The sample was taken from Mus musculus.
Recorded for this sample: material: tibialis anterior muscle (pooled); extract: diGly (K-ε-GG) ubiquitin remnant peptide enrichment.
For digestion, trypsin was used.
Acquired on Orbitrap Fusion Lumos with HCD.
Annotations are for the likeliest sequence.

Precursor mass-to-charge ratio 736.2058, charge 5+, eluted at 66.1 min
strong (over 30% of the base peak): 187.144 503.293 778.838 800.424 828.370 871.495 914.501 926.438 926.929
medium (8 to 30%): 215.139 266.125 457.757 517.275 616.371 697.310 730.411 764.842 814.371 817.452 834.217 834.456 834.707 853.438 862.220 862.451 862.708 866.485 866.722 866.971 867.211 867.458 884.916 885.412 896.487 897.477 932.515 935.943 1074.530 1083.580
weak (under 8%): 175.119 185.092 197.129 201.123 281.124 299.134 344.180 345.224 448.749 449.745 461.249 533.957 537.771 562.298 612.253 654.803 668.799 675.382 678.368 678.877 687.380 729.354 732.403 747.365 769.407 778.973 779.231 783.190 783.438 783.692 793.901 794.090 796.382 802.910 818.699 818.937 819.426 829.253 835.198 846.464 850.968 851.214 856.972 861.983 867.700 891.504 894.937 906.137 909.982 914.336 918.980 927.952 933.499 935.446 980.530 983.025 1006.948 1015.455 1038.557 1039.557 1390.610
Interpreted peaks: 187.144 (a2), 197.129 (b2-H2O), 215.139 (b2), 344.180 (b3), 461.249 (y3), 517.275 (int PFSGK), 533.957 (y14+++), 562.298 (y4), 675.382 (y5), 678.368 (y12++), 769.407 (b15++), 800.424 (y14++), 818.937 (b16++), 853.438 (b17-H2O++), 856.972 (y15++), 862.451 (b17++), 871.495 (y7), 909.982 (b18-H2O++), 918.980 (b18++), 983.025 (b19++), 1039.557 (b20++), 1083.580 (y9)
Match: TLEGM[+15.9949]GAVHALRGEVVSIKIPFSGKPDPVITWQK (prob. 90%)
Mods: oxidation on M5
Theoretical neutral mass: 3675.9811 Da
Error: +3.1 ppm
Bonds covered: 14 of 33
Probable co-eluting peptide: AGHPFM[+15.9949]WNEHLGYVLTC[+57.0215]PSNLGTGLR/4 at m/z 736.61, with 175.119 (y1), 266.125 (b3), 345.224 (y3), 503.293 (y5), 817.452 (y8), 914.501 (y9), 1074.530 (y10)